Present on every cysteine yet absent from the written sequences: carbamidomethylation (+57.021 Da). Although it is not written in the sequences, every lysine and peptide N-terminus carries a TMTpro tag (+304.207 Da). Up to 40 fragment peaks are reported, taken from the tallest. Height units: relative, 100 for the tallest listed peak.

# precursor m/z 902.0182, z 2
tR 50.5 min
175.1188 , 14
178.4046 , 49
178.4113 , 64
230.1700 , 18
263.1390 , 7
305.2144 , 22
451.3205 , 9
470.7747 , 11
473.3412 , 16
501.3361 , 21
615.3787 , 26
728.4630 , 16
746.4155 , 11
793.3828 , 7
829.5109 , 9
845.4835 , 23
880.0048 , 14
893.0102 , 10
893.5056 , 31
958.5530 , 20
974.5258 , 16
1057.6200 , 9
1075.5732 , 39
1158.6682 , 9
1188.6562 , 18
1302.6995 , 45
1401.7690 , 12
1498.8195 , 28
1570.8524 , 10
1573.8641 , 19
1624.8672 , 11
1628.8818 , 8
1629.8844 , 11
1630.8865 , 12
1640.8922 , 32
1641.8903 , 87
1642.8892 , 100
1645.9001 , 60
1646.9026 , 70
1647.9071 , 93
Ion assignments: 1302.6995 is y11 | 1075.5732 is y9 | 893.5056 is p-NH3^2 | 615.3787 is b3 | 845.4835 is y7 | 305.2144 is whole tag | 501.3361 is b2 | 958.5530 is b6 | 1188.6562 is y10 | 974.5258 is y8 | 728.4630 is b4 | 473.3412 is a2 | 175.1188 is y1 | 1401.7690 is y12 | 746.4155 is y6 | 893.0102 is p-H2O^2 | 829.5109 is b5 | 1057.6200 is b7 | 1158.6682 is b8
Best hit: PVNLTEVTTLQQR (99%)
PTMs: only the fixed ones
Elemental formula: C72[13C]7H136N20[15N]2O25
Monoisotopic mass: 1802.0223 Da
Precursor mass error: -0.2 ppm
Backbone bonds with an ion: 9 of 12
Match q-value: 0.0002
Protein match: Dynactin subunit 4 (DCTN4, Q9UJW0)
Neutral mass: 1802.022 Da
Residues whose order the peaks leave open: T9-Q12

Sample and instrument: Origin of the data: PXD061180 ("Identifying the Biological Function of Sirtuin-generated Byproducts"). Species of origin: Homo sapiens. Conditions of this sample: strain: HCT116; material: cell lysate; extract: soluble fraction after 48-58 °C heat gradient; multiplexed treatments: water control, O-acetyl-ADP-ribose, ADP-ribose, nicotinamide, NAD, AMP (1 mM each). Proteins were subjected to digestion with trypsin. The peptide ions were fragmented by HCD; the mass spectrometer was Orbitrap Fusion Lumos.